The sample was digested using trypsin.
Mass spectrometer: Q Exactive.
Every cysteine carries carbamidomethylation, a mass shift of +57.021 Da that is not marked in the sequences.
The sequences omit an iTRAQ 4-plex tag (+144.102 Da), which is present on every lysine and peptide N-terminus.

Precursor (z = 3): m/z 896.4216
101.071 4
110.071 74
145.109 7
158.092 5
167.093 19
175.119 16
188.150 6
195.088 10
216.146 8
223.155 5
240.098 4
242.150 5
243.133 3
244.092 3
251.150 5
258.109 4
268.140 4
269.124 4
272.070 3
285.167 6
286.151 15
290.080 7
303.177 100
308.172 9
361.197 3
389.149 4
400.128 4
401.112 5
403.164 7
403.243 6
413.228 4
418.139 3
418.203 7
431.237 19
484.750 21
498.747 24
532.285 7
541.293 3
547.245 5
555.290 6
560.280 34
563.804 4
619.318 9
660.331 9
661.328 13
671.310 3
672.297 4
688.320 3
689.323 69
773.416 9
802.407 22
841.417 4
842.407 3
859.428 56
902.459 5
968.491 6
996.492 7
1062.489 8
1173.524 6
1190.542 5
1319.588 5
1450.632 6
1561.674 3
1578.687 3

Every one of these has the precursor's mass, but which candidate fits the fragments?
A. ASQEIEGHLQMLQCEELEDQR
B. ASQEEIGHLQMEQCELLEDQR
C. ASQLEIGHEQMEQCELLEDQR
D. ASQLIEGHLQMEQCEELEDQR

B
Match counts for b and y ions: 17 for A, 22 for B, 16 for C and 7 for D.

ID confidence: 99%
Fragment ions:
101.071 → imm. Q
110.071 → imm. H
145.109 → intact tag
158.092 → y_1-NH3
167.093 → int(GH-CO)
175.119 → y_1
188.150 → a_1
195.088 → int(GH)
216.146 → b_1
223.155 → int(HL-CO)
240.098 → int(QE-H2O)
242.150 → int(LQ)
243.133 → int(EI)
244.092 → int(DQ)
251.150 → int(HL)
258.109 → int(QE)
272.070 → int(CE-H2O)
285.167 → b_2-H2O
286.151 → y_2-NH3
290.080 → int(CE)
303.177 → b_2
308.172 → int(IGH)
389.149 → int(QME)
400.128 → int(EQC-H2O)
403.164 → int(CEL)
403.243 → a_3
413.228 → b_3-H2O
418.139 → int(EQC)
418.203 → y_3
431.237 → b_3
498.747 → b_8++
532.285 → a_4
547.245 → y_4
555.290 → b_9++
560.280 → b_4
619.318 → b_10++
660.331 → y_5
661.328 → a_5
671.310 → b_5-H2O
672.297 → b_5-NH3
689.323 → b_5
773.416 → y_6
802.407 → b_6
841.417 → b_7-H2O
842.407 → b_7-NH3
859.428 → b_7
902.459 → y_7
968.491 → a_8
996.492 → b_8
1062.489 → y_8
1173.524 → y_9-NH3
1190.542 → y_9
1319.588 → y_10
1450.632 → y_11
1561.674 → y_12-NH3
1578.687 → y_12